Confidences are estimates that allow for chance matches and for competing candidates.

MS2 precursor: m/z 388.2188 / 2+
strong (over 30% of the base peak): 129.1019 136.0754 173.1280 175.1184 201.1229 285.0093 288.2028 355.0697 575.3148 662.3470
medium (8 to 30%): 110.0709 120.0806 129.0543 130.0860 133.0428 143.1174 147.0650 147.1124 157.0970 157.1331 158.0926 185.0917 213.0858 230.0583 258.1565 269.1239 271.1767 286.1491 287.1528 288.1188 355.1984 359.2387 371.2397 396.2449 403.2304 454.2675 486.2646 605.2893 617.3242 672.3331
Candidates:
1. LSSEALR 0.95
Chemical formula: C32H58N10O12 | Intensity explained: 41% | Bond coverage: 5 of 6 | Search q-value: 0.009 | Stretches of unproven order: S3-E4
Assignments:
| m/z | ion |
|---|---|
| 158.0926 | y1-NH3 |
| 173.1280 | a2 |
| 175.1184 | y1 |
| 201.1229 | b2 |
| 271.1767 | y2-NH3 |
| 288.1188 | int(SEA) |
| 288.2028 | y2 |
| 359.2387 | y3 |
| 575.3148 | y5 |
| 662.3470 | y6 |

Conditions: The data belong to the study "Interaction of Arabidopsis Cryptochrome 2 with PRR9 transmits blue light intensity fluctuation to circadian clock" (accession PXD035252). Sample: Arabidopsis thaliana. The study asks how blue light intensity reaches the Arabidopsis circadian clock, showing that CRY2 binds the clock protein PRR9 and limits its phosphorylation. Immunoprecipitation-mass spectrometry of PRR9-GFP from blue-light-exposed transgenic seedlings, in biological replicates, was used to map in vivo PRR9 phosphorylation sites. Two-week-old PRR9:PRR9-GFP seedlings, 5 h blue light; GFP-Trap immunoprecipitation, on-bead trypsin digestion; 20 cm EASY-Spray C18 nanoLC, 75 min gradient; Orbitrap Fusion Lumos DDA with HCD; Proteome Discoverer 2.4 with phosphorylation as variable modification. Experimental condition: genotype: PRR9:PRR9-GFP transgenic; material: seedlings; treatment: blue light 40 µmol m-2 s-1; time: 5 h blue light from ZT0 (ZT5); medium: MS medium with 3% sucrose; extract: GFP-Trap immunoprecipitation of PRR9-GFP, on-bead trypsin digest. Cleaved with trypsin. Data were collected with HCD fragmentation on Orbitrap Fusion Lumos.